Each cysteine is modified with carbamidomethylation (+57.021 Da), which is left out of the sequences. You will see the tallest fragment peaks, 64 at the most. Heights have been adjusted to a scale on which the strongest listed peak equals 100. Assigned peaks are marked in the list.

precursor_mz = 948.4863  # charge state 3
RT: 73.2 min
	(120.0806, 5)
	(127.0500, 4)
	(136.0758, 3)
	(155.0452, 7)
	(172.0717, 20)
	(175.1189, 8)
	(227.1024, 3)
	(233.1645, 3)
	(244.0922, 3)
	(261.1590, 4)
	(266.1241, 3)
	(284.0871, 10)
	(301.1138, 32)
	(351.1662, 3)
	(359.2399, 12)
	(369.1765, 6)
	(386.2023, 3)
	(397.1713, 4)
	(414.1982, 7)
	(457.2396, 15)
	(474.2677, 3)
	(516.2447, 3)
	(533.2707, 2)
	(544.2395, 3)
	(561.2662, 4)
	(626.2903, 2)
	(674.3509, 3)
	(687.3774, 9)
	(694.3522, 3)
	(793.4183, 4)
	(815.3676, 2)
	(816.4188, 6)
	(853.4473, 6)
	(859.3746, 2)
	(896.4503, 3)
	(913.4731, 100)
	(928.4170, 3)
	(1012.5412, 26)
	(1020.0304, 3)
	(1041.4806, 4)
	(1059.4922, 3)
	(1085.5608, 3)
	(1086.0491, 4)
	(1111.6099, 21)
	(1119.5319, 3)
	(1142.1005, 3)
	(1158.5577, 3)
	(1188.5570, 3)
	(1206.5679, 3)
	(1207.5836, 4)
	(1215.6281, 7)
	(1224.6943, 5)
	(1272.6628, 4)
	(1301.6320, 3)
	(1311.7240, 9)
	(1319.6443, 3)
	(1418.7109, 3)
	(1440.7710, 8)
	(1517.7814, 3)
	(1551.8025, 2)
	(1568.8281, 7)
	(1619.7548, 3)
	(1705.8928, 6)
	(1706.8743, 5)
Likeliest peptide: not identified

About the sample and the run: Conditions of this sample: organism: Metallosphaera javensis and Candidatus Micrarchaeota ARM-1; material: whole cells; treatment: co-culture with symbiont ARM-1. The digestion used trypsin. Acquisition: HCD on Orbitrap Exploris 480.